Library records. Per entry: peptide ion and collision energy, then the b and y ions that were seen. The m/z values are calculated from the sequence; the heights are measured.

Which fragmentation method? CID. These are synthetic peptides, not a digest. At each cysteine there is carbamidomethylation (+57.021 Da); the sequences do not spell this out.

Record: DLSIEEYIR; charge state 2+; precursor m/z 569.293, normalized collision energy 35
175.119[5] "y1+"
229.118[24] "b2+"
288.203[14] "y2+"
316.150[18] "b3+"
355.179[1] "y5++"
429.234[12] "b4+"
451.266[16] "y3+"
455.237[19] "y7++"
511.779[3] "y8++"
558.277[11] "b5+"
580.309[23] "y4+"
687.320[7] "b6+"
709.352[100] "y5+"
822.436[38] "y6+"
850.383[6] "b7+"
909.468[89] "y7+"
963.467[8] "b8+"
1022.552[1] "y8+"

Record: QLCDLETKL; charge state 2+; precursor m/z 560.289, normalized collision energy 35
242.150[15] "b2+"
260.197[40] "y2+"
302.189[1] "y5++"
361.245[100] "y3+"
402.181[9] "b3+"
439.718[44] "y7++"
490.287[69] "y4+"
494.742[54] "b8++"
496.260[5] "y8++"
517.208[10] "b4+"
603.371[28] "y5+"
630.292[8] "b5+"
718.398[49] "y6+"
759.334[24] "b6+"
860.382[30] "b7+"
878.429[66] "y7+"
988.477[8] "b8+"
991.513[4] "y8+"

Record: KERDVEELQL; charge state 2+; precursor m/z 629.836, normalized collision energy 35
258.145[1] "b2+"
260.160[7] "y2+"
314.674[1] "b5++"
373.245[4] "y3+"
379.196[1] "b6++"
414.246[2] "b3+"
443.717[5] "b7++"
500.259[27] "b8++"
501.267[6] "y8++"
502.287[2] "y4+"
529.273[10] "b4+"
564.288[100] "b9++"
730.398[2] "y6+"
757.384[13] "b6+"
845.425[1] "y7+"
886.427[20] "b7+"
999.511[38] "b8+"
1001.526[4] "y8+"
1127.569[1] "b9+"
1130.569[4] "y9+"

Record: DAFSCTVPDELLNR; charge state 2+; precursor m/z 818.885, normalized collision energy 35
289.162[2] "y2+"
334.140[1] "b3+"
402.246[2] "y3+"
421.172[2] "b4+"
428.730[1] "y7++"
478.264[1] "y8++"
515.330[3] "y4+"
581.202[2] "b5+"
608.803[1] "y10++"
644.373[2] "y5+"
652.319[3] "y11++"
682.250[3] "b6+"
725.853[4] "y12++"
759.400[1] "y6+"
761.372[1] "y13++"
781.319[30] "b7+"
856.452[100] "y7+"
878.371[1] "b8+"
955.521[9] "y8+"
993.398[1] "b9+"
1056.568[8] "y9+"
1122.441[2] "b10+"
1216.599[4] "y10+"
1235.525[2] "b11+"
1303.631[4] "y11+"
1348.609[2] "b12+"
1450.699[1] "y12+"
1462.652[1] "b13+"

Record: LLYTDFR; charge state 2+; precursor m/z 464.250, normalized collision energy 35
175.119[1] "y1+"
227.175[28] "b2+"
322.187[12] "y2+"
351.166[5] "y5++"
390.239[5] "b3+"
407.708[1] "y6++"
437.214[3] "y3+"
491.286[2] "b4+"
538.262[13] "y4+"
606.313[8] "b5+"
701.325[100] "y5+"
753.382[1] "b6+"
814.409[3] "y6+"

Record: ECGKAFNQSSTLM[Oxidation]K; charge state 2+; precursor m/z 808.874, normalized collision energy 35
290.081[2] "b2+"
294.148[15] "y2+"
347.102[2] "b3+"
404.176[1] "b7++"
407.232[6] "y3+"
462.726[1] "y8++"
468.206[1] "b8++"
475.197[3] "b4+"
508.280[12] "y4+"
536.261[2] "y9++"
546.234[8] "b5+"
555.238[2] "b10++"
595.312[14] "y5+"
605.761[4] "b11++"
635.827[9] "y11++"
662.304[10] "b12++"
664.337[15] "y12++"
682.344[21] "y6+"
693.302[9] "b6+"
735.821[37] "b13++"
744.353[100] "y13++"
924.445[26] "y8+"
935.404[5] "b8+"
1022.436[3] "b9+"
1071.514[27] "y9+"
1109.468[3] "b10+"
1142.551[32] "y10+"
1210.516[3] "b11+"
1270.646[4] "y11+"
1323.600[10] "b12+"
1327.667[4] "y12+"
1470.635[4] "b13+"
1487.698[1] "y13+"

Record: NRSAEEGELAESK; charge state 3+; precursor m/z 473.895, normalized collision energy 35
136.079[1] "b2++"
147.113[1] "y1+"
182.097[1] "y3++"
215.114[1] "b4++"
217.616[1] "y4++"
234.145[18] "y2+"
271.151[6] "b2+"
274.158[15] "y5++"
279.635[11] "b5++"
338.679[5] "y6++"
344.156[32] "b6++"
358.183[8] "b3+"
363.187[36] "y3+"
367.190[27] "y7++"
372.667[24] "b7++"
429.220[14] "b4+"
431.711[19] "y8++"
434.225[100] "y4+"
437.188[73] "b8++"
493.731[74] "b9++"
496.233[3] "y9++"
529.249[40] "b10++"
547.309[70] "y5+"
558.263[26] "b5+"
575.267[3] "y11++"
593.770[35] "b11++"
637.286[13] "b12++"
653.318[2] "y12++"
676.351[16] "y6+"
687.306[24] "b6+"
733.373[28] "y7+"
744.327[7] "b7+"
862.415[5] "y8+"
873.370[23] "b8+"
986.454[1] "b9+"
991.458[1] "y9+"
1057.491[1] "b10+"